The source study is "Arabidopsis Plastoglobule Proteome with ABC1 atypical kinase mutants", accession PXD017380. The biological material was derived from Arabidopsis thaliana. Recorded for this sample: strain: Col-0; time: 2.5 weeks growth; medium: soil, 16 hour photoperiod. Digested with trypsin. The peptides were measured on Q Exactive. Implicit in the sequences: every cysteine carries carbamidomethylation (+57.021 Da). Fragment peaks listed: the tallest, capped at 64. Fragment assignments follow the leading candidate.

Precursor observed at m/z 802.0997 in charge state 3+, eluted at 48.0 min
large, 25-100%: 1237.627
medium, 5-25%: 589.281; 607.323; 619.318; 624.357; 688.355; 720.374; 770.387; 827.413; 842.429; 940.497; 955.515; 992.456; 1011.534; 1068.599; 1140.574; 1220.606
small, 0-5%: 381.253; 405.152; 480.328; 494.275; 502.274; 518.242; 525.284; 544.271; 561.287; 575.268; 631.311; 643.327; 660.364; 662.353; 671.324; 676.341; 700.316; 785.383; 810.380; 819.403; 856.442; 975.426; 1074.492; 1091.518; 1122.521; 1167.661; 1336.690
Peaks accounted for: 607.323 y5, 770.387 y6, 827.413 y7, 940.497 y8, 1011.534 y9, 1140.574 y10, 1237.627 y11, 619.318 y11^2+, 1336.690 y12, 518.242 b4, 589.281 b5, 688.355 b6, 842.429 b8, 955.515 b9, 1068.599 b10, 1167.661 b11, 810.380 y7-NH3, 1220.606 y11-NH3, 525.284 b5-CH4SO, 624.357 b6-CH4SO, 561.287 a5, 381.253 int LAVP, 631.311 int PEALGY
Call: WAM[Oxidation]LAVPGILVPEALGYGNW[Trp->Kynurenin]VK [more likely than not] / W[Oxidation]AMLAVPGILVPEALGYGNW[Trp->Kynurenin]VK [less likely]
Protein: Chlorophyll a-b binding protein 6, chloroplastic (LHCA1, Q01667) | Residues: 93-114 | Organism: Arabidopsis thaliana